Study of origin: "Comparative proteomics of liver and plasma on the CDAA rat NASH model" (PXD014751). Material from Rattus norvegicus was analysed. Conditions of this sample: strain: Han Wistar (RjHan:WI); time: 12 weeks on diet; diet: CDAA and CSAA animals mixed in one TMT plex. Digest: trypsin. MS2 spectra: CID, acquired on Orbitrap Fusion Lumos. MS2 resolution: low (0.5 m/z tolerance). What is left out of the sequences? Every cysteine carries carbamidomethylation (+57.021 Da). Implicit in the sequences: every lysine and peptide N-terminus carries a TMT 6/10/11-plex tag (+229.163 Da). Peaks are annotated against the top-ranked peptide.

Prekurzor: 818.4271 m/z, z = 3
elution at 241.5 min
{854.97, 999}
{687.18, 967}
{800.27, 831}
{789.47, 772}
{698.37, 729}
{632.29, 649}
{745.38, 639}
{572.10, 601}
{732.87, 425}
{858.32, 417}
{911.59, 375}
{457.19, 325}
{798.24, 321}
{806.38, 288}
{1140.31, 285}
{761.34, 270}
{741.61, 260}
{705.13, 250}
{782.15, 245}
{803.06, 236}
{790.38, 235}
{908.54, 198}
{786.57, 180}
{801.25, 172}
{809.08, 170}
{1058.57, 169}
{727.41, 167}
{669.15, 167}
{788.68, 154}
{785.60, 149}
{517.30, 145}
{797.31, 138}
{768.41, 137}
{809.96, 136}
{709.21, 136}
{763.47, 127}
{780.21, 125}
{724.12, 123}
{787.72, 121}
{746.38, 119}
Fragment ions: y4+ 517.30 | y5+ 632.29 | y6+ 745.38 | y7+ 858.32 | y9+ 1058.57 | b5+ 761.34 | b6+ 908.54 | b10++ 698.37 | b12++ 798.24 | b13++ 854.97 | b14++ 911.59 | b18++ 1140.31 | y6-H2O+ 727.41 | b11-H2O++ 732.87 | b12-H2O++ 789.47 | y6+ isotope 746.38
First choice: LFATVFDENESLLLDDNIR, fairly high, 90%
Modified residues: only the fixed ones
Formula: C107[13C]4H174N25[15N]O36
Calculated mass: 2452.2689 Da
Matched intensity: 52%
Bond coverage: 8 of 18
Protein match: Ceruloplasmin (Cp, P13635)
Location: 574-592
Species: Rattus norvegicus
Precursor neutral mass: 2452.259 Da
Residues whose order the peaks leave open: L1-V5, D7-E10, S11-L12, D16-I18